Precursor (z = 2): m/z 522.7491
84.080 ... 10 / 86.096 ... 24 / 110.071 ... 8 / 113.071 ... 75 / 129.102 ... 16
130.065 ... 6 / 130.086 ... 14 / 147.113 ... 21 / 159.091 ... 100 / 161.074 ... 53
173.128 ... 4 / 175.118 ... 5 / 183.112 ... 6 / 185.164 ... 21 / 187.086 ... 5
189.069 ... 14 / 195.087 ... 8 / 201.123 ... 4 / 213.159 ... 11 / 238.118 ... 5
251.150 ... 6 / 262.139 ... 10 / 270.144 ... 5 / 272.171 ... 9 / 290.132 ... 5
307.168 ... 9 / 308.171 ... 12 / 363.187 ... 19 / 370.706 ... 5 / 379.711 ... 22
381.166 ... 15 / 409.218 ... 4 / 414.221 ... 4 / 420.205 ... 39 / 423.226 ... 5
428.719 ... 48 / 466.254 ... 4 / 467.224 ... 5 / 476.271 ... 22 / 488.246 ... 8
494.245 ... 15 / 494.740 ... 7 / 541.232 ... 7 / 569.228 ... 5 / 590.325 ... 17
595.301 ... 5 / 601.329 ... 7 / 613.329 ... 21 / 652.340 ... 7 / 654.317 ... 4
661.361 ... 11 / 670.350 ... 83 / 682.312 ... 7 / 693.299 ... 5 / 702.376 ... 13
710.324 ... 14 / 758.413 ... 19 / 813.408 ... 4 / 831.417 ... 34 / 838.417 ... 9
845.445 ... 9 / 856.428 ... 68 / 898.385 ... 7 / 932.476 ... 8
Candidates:
#1 GMWGHLTDK 0.99
Modifications: none; Elemental formula: C46H69N13O13S; Calculated mass: 1043.4859 Da; Explained intensity: 64%; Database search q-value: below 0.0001; Neutral mass: 1043.484 Da; Residues the ladder does not order: G1-M2
Fragment ions:
- y1, 147.113
- y2, 262.139
- y3, 363.187
- y4, 476.271
- y5, 613.329
- y5++, 307.168
- y6, 670.350
- y7, 856.428
- y7++, 428.719
- b2, 189.069
- b5, 569.228
- b6, 682.312
- b8, 898.385
- y1-H2O, 129.102
- y1-NH3, 130.086
- y6-H2O, 652.340
- y7-H2O, 838.417
- y7-NH3++, 420.205
- a2, 161.074
- a5, 541.232
- a6, 654.317
- int. GH, 195.087
- int. HL, 251.150
- int. GHL, 308.171
- int. WGH, 381.166
- int. GHLT, 409.218
- int. HLTD, 467.224
- K-NH3 immonium, 84.080
- L/I immonium, 86.096
- H immonium, 110.071
- W immonium, 159.091
Probably mixed in: IVETISEPR/2 at m/z 522.29, with y1 175.118, b2 213.159, y2 272.171, y4 488.246, y5 601.329, y6 702.376, y7 831.417

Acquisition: The sample material stems from Prevotella intermedia ATCC 25611 = DSM 20706. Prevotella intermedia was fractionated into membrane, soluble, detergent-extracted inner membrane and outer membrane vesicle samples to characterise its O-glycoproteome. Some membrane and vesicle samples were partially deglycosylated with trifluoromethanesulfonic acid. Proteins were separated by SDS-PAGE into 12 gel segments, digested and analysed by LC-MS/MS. Experimental condition: strain: ATCC 25611. The peptides result from digestion with trypsin. Acquisition instrument: Orbitrap Fusion Lumos.